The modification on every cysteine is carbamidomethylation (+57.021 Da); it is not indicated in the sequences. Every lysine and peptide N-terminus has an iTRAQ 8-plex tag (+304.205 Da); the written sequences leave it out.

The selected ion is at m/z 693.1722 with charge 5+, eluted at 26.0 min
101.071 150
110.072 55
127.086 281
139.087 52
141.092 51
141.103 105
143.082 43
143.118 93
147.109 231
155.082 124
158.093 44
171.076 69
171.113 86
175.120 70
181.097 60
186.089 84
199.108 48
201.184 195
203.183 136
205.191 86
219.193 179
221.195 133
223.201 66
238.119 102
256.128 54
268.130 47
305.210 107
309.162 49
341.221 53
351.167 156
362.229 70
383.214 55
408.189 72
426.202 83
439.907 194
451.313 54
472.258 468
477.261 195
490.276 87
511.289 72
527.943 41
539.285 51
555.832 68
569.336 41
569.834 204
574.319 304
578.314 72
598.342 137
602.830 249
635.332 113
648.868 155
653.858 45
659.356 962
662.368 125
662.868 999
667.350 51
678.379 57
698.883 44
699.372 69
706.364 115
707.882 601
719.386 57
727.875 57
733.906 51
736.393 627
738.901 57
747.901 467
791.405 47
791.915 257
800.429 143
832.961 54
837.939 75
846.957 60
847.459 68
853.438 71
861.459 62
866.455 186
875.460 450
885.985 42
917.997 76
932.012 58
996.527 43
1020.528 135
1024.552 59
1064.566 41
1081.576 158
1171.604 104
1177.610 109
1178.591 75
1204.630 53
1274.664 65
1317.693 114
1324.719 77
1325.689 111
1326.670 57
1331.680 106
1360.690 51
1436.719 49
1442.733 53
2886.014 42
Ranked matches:
- GDTGAKGEP(ox)GPTGIQGPP(ox)GPAGEEGKR - fairly confident, 90%
Mods: oxidation on P9 and oxidation on P18; Molecular formula: C126[13C]21H241N42[15N]3O50; Calculated monoisotopic mass: 3460.8315 Da; Precursor error: -2.0 ppm; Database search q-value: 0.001; Precursor neutral mass: 3460.825 Da
Explained peaks:
662.87 → b8²⁺
659.36 → y10²⁺
736.39 → y12²⁺
707.88 → y11²⁺
472.26 → y11³⁺
747.90 → b10²⁺
875.46 → b13²⁺
574.32 → y8²⁺
127.09 → internal GP-CO
791.92 → y13-NH3²⁺
602.83 → y9²⁺
569.83 → b6²⁺
477.26 → b2
439.91 → y10³⁺
866.46 → b13-H2O²⁺
101.07 → imm Q
800.43 → y13²⁺
598.34 → b7²⁺
155.08 → internal GP
706.36 → b5
1317.69 → y10
635.33 → b4
305.21 → whole tag
238.12 → internal GPT-H2O
143.12 → internal GI-CO
490.28 → y6²⁺
171.11 → internal GI
186.09 → internal QG
1324.72 → b8
837.94 → b12-H2O²⁺
578.31 → b3
175.12 → y1
362.23 → b1
699.37 → y11-NH3²⁺
171.08 → internal P(ox)G
847.46 → b12²⁺ 13C
846.96 → b12²⁺
181.10 → internal PT-H2O
1024.55 → b16²⁺
932.01 → b14²⁺
727.88 → y12-NH3²⁺
719.39 → b9²⁺
738.90 → b10-H2O²⁺
1326.67 → b23-NH3²⁺
383.21 → y8³⁺
256.13 → internal GPT
539.29 → internal P(ox)GPTGI
199.11 → internal PT
268.13 → internal P(ox)GP
791.41 → y13-H2O²⁺
653.86 → b8-H2O²⁺
698.88 → y11-H2O²⁺
158.09 → y1-NH3
143.08 → internal P(ox)G-CO
1064.57 → b17-NH3²⁺

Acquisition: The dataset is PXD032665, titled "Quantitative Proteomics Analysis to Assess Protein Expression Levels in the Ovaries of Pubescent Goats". The biological material was derived from Capra hircus. Proteolysis was carried out with trypsin. The instrument was Q Exactive HF.